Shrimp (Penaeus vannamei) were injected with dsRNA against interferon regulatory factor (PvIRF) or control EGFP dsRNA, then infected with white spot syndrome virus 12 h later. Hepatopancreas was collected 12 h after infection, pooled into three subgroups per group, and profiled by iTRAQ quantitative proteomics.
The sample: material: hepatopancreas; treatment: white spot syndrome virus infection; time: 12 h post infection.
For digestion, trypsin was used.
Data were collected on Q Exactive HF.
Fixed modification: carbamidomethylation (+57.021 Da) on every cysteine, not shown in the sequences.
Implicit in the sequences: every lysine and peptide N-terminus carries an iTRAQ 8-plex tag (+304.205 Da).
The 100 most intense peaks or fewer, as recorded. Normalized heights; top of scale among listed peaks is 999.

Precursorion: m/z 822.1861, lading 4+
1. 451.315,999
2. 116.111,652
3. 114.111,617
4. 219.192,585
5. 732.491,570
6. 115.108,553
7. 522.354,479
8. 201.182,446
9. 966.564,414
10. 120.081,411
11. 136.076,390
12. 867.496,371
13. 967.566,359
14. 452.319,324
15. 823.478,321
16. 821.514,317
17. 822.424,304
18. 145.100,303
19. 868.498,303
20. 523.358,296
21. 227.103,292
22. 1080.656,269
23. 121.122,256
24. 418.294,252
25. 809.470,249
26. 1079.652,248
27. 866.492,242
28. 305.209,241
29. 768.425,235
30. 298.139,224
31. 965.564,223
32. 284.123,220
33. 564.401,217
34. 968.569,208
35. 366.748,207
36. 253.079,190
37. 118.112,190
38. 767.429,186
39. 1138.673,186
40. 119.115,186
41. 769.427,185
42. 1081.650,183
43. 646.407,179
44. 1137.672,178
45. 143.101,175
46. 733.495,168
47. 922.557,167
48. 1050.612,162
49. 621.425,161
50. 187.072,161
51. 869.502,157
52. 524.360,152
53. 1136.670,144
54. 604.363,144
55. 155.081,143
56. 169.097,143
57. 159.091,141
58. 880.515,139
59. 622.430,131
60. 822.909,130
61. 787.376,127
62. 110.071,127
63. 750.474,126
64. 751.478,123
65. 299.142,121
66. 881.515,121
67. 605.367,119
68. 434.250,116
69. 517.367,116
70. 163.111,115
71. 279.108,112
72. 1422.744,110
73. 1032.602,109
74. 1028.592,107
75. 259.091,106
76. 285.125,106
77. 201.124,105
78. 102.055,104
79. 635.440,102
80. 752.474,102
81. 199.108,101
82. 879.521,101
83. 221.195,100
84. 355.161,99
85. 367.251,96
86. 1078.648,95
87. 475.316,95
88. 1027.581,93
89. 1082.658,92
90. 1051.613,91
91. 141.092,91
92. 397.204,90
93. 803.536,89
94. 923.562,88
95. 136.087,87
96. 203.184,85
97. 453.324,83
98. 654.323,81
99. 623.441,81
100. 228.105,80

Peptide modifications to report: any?
Modifications to report: none.

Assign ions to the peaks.
451.315 y1 | 564.401 y2 | 635.440 y3 | 732.491 y4 | 366.748 y4++ | 803.536 y5 | 1032.602 y7 | 418.294 b1 | 517.367 b2 | 646.407 b3 | 809.470 b4 | 922.557 b5 | 1050.612 b6 | 1422.744 b10 | 284.123 internal-DAP | 355.161 internal-DAPA | 102.055 E immonium | 136.076 Y immonium | 114.111 reporter ion | 115.108 reporter ion | 116.111 reporter ion | 118.112 reporter ion | 119.115 reporter ion | 121.122 reporter ion | 367.251 y4++ 13C | 452.319 y1 13C | 453.324 y1 13C2 | 733.495 y4 13C | 923.562 b5 13C | 1051.613 b6 13C

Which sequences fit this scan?
1) IVEYLQGEGEISAMTGDGVNDAPALK	very high